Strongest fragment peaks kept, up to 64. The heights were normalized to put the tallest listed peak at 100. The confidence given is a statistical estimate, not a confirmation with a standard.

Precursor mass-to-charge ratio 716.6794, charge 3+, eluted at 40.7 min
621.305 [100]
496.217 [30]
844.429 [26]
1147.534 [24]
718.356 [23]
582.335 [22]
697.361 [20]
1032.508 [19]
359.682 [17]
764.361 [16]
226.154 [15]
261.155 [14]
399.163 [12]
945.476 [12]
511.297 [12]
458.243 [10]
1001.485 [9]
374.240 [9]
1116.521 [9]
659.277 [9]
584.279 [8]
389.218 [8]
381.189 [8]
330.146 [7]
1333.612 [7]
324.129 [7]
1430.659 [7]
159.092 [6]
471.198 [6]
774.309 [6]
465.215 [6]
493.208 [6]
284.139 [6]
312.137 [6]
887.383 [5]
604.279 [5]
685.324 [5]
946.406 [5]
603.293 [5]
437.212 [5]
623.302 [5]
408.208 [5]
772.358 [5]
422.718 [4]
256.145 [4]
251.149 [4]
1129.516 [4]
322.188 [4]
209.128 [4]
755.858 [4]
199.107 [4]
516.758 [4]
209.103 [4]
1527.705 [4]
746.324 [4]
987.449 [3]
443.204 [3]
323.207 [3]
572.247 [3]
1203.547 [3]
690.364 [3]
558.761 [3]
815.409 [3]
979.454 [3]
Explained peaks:
261.155  y2
374.240  y3
511.297  y4
582.335  y5
697.361  y6
844.429  y7
422.718  y7²⁺
945.476  y8
1032.508  y9
516.758  y9²⁺
1147.534  y10
1333.612  y11
1430.659  y12
1527.705  y13
764.361  y13²⁺
226.154  b2
458.243  b4
621.305  b5
718.356  b6
359.682  b6²⁺
815.409  b7
408.208  b7²⁺
1001.485  b8
1116.521  b9
558.761  b9²⁺
1203.547  b10
1129.516  y10-H2O
209.128  b2-NH3
603.293  b5-H2O
604.279  b5-NH3
690.364  a6
199.107  PT internal
209.103  AH internal
251.149  HI internal
256.145  PW-CO internal
284.139  PW internal
312.137  PTM-H2O internal
322.188  AHI internal
324.129  DAH internal
330.146  PTM internal
381.189  PPW internal
399.163  PWD internal
437.212  DAHI internal
471.198  FDAH internal
493.208  PTMY internal
496.217  PPWD internal
159.092  imm W
Assignment: KPTMYPPWDSTFDAHINK
Est. probability: 99%
Close rivals: none in contention
PTMs: none; Error: +0.8 ppm; Intensity explained: 86%; Protein: Protein kinase C theta type (PRKCQ, Q04759); Order taken from the database: K1-P2, T3-M4, N17-K18

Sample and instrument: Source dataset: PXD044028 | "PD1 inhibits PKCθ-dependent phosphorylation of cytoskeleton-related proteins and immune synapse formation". Source organism: Homo sapiens. The study asks which intracellular pathways PD1 engagement targets in primary human T cells, using phosphoproteomics and PKCθ co-immunoprecipitation. These runs are PKCθ immunoprecipitates from CD4 T cells triggered with TCR-stimulatory beads carrying PDL1 (PD1 triggering) or a control protein (TACI). Recorded for this sample: material: primary CD4 T cells; extract: anti-PKCθ immunoprecipitation. Protein cleavage by trypsin.